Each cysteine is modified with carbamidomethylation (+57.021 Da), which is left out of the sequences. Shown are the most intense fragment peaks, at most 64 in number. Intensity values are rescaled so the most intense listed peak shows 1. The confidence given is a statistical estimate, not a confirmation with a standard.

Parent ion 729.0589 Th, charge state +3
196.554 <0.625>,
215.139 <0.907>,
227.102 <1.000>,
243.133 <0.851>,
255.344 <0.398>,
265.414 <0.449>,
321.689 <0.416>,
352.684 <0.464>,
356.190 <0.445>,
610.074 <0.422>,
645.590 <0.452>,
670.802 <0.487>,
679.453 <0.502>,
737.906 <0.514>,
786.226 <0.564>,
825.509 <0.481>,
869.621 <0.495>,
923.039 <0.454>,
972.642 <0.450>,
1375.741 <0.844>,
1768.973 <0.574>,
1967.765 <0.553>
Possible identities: {"IEEIPEVPLVVEDKVEGYK": "60%"}
Peak labels: y12 at 1375.741 | y13(2+) at 737.906 | b2 at 243.133 | a2 at 215.139

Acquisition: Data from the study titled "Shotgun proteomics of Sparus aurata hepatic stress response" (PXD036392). Species of origin: Sparus aurata. Sample details: material: liver; trial: net handling; time: 45 days. Digestion of the proteins employed trypsin. Run on Q Exactive.